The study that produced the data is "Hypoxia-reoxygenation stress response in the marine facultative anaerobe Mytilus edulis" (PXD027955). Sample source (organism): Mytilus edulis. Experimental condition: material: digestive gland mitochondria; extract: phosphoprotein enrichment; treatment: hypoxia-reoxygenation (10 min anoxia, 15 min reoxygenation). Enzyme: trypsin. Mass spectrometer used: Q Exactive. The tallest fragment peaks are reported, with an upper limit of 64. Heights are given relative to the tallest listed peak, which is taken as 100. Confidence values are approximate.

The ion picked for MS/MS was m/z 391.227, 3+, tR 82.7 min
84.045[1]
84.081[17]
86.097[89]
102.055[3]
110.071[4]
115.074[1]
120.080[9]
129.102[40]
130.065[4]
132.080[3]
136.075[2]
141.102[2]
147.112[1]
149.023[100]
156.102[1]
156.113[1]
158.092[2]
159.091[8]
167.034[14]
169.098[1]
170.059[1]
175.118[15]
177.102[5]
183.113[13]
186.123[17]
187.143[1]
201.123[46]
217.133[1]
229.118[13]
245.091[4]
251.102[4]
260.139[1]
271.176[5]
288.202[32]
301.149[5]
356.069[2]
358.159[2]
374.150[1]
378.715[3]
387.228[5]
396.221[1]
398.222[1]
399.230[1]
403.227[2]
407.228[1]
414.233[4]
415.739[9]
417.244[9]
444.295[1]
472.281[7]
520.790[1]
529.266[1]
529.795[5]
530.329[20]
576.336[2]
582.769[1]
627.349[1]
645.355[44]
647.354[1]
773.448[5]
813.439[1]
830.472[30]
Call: LDLGKDLEIR [high, 99%]
Theoretical neutral mass: 1170.6608 Da | Cleavages seen: 9 of 9 | Organism: Mytilus edulis | Measured neutral mass: 1170.659 Da | Residues whose order the peaks leave open: none
What each peak is: 175.12 = y(1), 288.20 = y(2), 417.24 = y(3), 530.33 = y(4), 645.36 = y(5), 773.45 = y(6), 387.23 = y(6)(2+), 830.47 = y(7), 415.74 = y(7)(2+), 472.28 = y(8)(2+), 529.80 = y(9)(2+), 229.12 = b(2), 158.09 = y(1)-NH3, 271.18 = y(2)-NH3, 627.35 = y(5)-H2O, 378.72 = y(6)-NH3(2+), 813.44 = y(7)-NH3, 407.23 = y(7)-NH3(2+), 520.79 = y(9)-H2O(2+), 201.12 = a(2), 186.12 = internal GK, 301.15 = internal GKD, 358.16 = internal DLE, 414.23 = internal DLGK, 84.05 = imm(E-H2O), 84.08 = imm(K-NH3), 86.10 = imm(L/I), 102.06 = imm(E)